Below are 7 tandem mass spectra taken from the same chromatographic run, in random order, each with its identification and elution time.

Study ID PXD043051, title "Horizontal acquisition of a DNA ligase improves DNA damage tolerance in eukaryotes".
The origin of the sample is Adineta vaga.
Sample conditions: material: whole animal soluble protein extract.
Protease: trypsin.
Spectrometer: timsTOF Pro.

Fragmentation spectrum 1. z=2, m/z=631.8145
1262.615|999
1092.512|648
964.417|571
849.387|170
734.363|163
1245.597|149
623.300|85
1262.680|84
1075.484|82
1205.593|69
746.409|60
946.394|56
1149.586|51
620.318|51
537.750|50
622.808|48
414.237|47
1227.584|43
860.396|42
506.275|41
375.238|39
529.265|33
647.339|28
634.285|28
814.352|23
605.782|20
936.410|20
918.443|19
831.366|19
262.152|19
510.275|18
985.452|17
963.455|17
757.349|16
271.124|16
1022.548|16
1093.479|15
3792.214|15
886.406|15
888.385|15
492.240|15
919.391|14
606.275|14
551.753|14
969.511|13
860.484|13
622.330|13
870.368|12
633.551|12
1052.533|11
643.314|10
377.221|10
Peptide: GIKDDNNMISR, 0.99
Ion assignments: 262.152 -> y2+ | 375.238 -> y3+ | 414.237 -> b4+ | 492.240 -> b9-H2O++ | 506.275 -> y4+ | 529.265 -> b5+ | 537.750 -> y9-H2O++ | 620.318 -> y5+ | 622.808 -> prec-H2O++ | 623.300 -> prec-NH3++ | 643.314 -> b6+ | 734.363 -> y6+ | 757.349 -> b7+ | 831.366 -> y7-H2O+ | 849.387 -> y7+ | 860.396 -> a8+ | 870.368 -> b8-H2O+ | 888.385 -> b8+ | 946.394 -> y8-H2O+ | 964.417 -> y8+ | 1075.484 -> y9-NH3+ | 1092.512 -> y9+ | 1205.593 -> y10+ | 1262.615 -> prec+
Recorded at 17.0 min

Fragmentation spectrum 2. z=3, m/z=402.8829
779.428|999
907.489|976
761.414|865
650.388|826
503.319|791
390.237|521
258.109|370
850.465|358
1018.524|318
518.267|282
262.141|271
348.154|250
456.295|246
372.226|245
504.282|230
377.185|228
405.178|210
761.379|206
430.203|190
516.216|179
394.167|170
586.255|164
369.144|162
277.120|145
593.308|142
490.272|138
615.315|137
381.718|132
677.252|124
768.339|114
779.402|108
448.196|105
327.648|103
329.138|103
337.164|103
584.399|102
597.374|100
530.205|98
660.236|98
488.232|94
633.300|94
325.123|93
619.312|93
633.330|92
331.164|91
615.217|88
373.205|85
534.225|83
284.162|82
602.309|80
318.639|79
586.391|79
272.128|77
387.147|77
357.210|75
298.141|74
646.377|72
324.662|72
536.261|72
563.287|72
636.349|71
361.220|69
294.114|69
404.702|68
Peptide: VAEGAEFIKDK, 0.99
Ion assignments: 258.109 -> int AEG | 262.141 -> y2+ | 277.120 -> int EF | 348.154 -> int AEF | 372.226 -> y3-H2O+ | 373.205 -> y3-NH3+ | 390.237 -> y3+ | 405.178 -> int GAEF | 503.319 -> y4+ | 504.282 -> int FIKD | 650.388 -> y5+ | 761.414 -> y6-H2O+ | 779.428 -> y6+ | 850.465 -> y7+ | 907.489 -> y8+ | 1018.524 -> y9-H2O+
Recorded at 22.7 min

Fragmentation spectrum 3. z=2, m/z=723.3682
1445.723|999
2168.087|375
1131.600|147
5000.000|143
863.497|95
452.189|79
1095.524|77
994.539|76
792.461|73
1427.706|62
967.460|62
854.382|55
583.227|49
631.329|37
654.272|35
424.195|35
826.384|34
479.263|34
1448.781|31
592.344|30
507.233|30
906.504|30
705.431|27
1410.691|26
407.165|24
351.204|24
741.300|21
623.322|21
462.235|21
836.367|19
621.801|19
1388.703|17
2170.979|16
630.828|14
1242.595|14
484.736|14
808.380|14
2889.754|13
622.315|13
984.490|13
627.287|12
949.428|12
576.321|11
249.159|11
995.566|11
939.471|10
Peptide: GQEHMASILQFGK, 0.99
Ion assignments: 351.204 -> y3+ | 424.195 -> a4+ | 452.189 -> b4+ | 462.235 -> y4-NH3+ | 479.263 -> y4+ | 583.227 -> b5+ | 592.344 -> y5+ | 621.801 -> b11++ | 622.315 -> y11-NH3++ | 630.828 -> y11++ | 654.272 -> b6+ | 705.431 -> y6+ | 741.300 -> b7+ | 792.461 -> y7+ | 826.384 -> a8+ | 836.367 -> b8-H2O+ | 854.382 -> b8+ | 863.497 -> y8+ | 939.471 -> a9+ | 967.460 -> b9+ | 994.539 -> y9+ | 1095.524 -> b10+ | 1131.600 -> y10+ | 1242.595 -> b11+ | 1388.703 -> y12+ | 1445.723 -> prec+
Recorded at 45.8 min

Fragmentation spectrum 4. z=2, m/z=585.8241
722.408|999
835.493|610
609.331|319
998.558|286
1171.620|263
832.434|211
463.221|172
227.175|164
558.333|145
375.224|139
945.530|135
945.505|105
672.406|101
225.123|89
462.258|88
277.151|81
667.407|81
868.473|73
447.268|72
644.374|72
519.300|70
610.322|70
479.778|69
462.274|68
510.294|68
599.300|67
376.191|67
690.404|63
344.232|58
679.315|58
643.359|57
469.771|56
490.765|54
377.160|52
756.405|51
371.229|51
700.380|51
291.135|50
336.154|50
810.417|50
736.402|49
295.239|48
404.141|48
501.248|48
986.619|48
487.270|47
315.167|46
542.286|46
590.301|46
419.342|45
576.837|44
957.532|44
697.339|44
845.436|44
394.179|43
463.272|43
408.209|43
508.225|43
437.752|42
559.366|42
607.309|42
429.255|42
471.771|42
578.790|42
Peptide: TAYILFSVEK, 0.99
Ion assignments: 336.154 -> b3+ | 375.224 -> y3+ | 462.258 -> y4+ | 463.221 -> int FSVE | 609.331 -> y5+ | 722.408 -> y6+ | 835.493 -> y7+ | 998.558 -> y8+
Recorded at 60.5 min

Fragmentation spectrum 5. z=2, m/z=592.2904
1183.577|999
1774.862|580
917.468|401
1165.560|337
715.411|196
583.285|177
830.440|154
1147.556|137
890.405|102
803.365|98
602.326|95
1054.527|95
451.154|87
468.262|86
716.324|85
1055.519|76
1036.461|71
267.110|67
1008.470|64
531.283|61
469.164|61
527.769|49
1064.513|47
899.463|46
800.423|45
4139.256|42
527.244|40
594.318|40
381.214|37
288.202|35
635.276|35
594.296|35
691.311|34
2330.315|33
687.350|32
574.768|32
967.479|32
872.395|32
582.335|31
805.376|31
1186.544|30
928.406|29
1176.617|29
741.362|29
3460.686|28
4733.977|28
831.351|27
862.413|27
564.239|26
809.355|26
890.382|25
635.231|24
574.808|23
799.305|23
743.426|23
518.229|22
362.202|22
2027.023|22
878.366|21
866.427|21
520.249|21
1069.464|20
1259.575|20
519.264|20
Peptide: EHSDLANELR, 0.99
Ion assignments: 267.110 -> b2+ | 288.202 -> y2+ | 451.154 -> b4-H2O+ | 469.164 -> b4+ | 519.264 -> y9-NH3++ | 527.769 -> y9++ | 531.283 -> y4+ | 564.239 -> b5-H2O+ | 583.285 -> prec-H2O++ | 602.326 -> y5+ | 635.276 -> b6-H2O+ | 715.411 -> y6+ | 830.440 -> y7+ | 878.366 -> b8-H2O+ | 899.463 -> y8-H2O+ | 917.468 -> y8+ | 1054.527 -> y9+ | 1183.577 -> prec+
Recorded at 19.9 min

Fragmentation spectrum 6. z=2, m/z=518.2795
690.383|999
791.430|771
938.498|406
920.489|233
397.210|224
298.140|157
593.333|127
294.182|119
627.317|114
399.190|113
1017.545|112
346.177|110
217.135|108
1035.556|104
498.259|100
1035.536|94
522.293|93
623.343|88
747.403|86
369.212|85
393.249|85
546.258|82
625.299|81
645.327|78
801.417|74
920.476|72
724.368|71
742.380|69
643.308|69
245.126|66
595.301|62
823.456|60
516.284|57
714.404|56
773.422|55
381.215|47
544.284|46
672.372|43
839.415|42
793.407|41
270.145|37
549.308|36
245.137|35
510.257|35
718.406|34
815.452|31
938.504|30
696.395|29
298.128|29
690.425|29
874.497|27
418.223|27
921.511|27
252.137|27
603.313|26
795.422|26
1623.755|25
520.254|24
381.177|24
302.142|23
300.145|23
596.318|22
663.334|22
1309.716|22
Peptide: PFTPAEVFK, 0.99
Ion assignments: 217.135 -> a2+ | 245.126 -> b2+ | 252.137 -> int TPA-H2O | 270.145 -> int TPA | 294.182 -> y2+ | 298.140 -> int PAE | 346.177 -> b3+ | 393.249 -> y3+ | 397.210 -> int PAEV | 399.190 -> int TPAE | 522.293 -> y4+ | 593.333 -> y5+ | 625.299 -> b6-H2O+ | 643.308 -> b6+ | 672.372 -> y6-H2O+ | 690.383 -> y6+ | 724.368 -> b7-H2O+ | 742.380 -> b7+ | 773.422 -> y7-H2O+ | 791.430 -> y7+ | 920.489 -> y8-H2O+ | 938.498 -> y8+ | 1035.556 -> prec+
Recorded at 50.2 min

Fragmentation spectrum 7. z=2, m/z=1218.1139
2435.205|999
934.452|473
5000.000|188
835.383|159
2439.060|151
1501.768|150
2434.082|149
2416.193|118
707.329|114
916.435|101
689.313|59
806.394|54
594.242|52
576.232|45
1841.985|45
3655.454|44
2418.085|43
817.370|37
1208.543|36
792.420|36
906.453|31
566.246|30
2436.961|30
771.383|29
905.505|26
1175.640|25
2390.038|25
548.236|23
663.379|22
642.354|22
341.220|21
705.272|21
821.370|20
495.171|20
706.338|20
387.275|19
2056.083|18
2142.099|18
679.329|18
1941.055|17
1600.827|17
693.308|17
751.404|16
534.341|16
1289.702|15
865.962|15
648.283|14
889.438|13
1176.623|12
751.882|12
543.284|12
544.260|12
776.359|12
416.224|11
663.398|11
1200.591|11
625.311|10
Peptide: EYSDVLQVPDNGNVLEEFVIR, 0.99
Ion assignments: 341.220 -> int VLQ | 387.275 -> y3+ | 495.171 -> b4+ | 534.341 -> y4+ | 566.246 -> a5+ | 576.232 -> b5-H2O+ | 594.242 -> b5+ | 663.379 -> y5+ | 679.329 -> a6+ | 689.313 -> b6-H2O+ | 707.329 -> b6+ | 792.420 -> y6+ | 817.370 -> b7-H2O+ | 835.383 -> b7+ | 905.505 -> y7+ | 906.453 -> a8+ | 916.435 -> b8-H2O+ | 934.452 -> b8+ | 1175.640 -> y10+ | 1289.702 -> y11+ | 1501.768 -> y13+ | 1600.827 -> y14+ | 1841.985 -> y16+ | 1941.055 -> y17+ | 2056.083 -> y18+ | 2435.205 -> prec+
Recorded at 94.4 min